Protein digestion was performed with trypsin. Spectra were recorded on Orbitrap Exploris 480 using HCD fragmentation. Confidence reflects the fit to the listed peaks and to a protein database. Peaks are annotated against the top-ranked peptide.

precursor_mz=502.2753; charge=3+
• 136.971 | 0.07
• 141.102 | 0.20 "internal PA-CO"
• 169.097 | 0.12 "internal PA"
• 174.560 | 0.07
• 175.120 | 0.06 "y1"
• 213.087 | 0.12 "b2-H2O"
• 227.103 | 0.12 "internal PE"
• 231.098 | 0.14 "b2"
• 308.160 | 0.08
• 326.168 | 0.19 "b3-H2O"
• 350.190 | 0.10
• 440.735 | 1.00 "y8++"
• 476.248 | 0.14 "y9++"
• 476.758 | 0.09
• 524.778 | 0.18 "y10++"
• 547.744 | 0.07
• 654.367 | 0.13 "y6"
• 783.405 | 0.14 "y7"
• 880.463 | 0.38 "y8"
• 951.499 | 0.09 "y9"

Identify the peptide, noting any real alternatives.
ETILPAPESAHAIR - 0.99

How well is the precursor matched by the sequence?
We calculate m/z 502.2755, so the error is -0.3 ppm.

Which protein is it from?
tryptophan synthase (CPZ25_019830, A0A4P9CFC6), residues 380 to 393.

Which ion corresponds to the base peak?
m/z 440.735 corresponds to y8++, i.e. the last 8 residues (PESAHAIR), charge 2+.